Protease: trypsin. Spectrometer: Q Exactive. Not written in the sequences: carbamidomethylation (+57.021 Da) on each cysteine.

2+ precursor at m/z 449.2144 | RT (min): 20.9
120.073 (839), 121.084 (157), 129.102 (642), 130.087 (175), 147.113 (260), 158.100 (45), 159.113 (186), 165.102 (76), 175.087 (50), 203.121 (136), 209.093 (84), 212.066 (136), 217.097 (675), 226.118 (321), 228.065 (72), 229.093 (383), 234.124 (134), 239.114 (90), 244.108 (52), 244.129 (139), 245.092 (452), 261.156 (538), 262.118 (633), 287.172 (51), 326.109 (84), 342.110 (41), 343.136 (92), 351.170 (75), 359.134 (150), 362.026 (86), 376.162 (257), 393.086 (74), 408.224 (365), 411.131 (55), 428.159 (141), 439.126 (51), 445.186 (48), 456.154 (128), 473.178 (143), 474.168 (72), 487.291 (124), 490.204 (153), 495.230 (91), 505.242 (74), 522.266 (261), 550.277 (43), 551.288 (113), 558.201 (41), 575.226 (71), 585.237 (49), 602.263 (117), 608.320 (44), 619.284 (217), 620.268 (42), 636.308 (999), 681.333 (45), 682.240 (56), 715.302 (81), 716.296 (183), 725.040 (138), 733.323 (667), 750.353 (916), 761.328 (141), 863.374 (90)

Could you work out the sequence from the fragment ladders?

Precursor m/z 449.2144, charge 2+, neutral mass 896.414 Da.

y series, reading in from the C-terminus, initial value water plus a proton (19.018):
y1 147.113: +128.095 = K
y2 261.156: +114.043 = N
y3 408.224: +147.068 = F
y4 522.266: +114.042 = N
y5 636.308: +114.042 = N
y6 750.353: +114.045 = N
End of the y ladder to MH+: 147.07 = F

b fragments, read from the N-terminus, starting with one proton (1.007):
b2 262.118: +261.111 = maybe F + N; order not shown
b3 376.162: +114.044 = N
b4 490.204: +114.042 = N
From the end of the b ladder to the whole peptide (MH+, less water): 389.21 = a stretch of undetermined residues

For the matched peptide, FNNNFNK, the calculated mass is 896.414 Da.

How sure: near certain
Interpreted peaks:
* 129.102 = y1-H2O
* 130.087 = y1-NH3
* 147.113 = y1
* 229.093 = internal NN
* 234.124 = a2
* 244.108 = b2-H2O
* 244.129 = y2-NH3
* 245.092 = b2-NH3
* 261.156 = y2
* 262.118 = b2
* 343.136 = internal NNN
* 359.134 = b3-NH3
* 376.162 = b3
* 408.224 = y3
* 473.178 = b4-NH3
* 490.204 = b4
* 505.242 = y4-NH3
* 522.266 = y4
* 619.284 = y5-NH3
* 636.308 = y5
* 733.323 = y6-NH3
* 750.353 = y6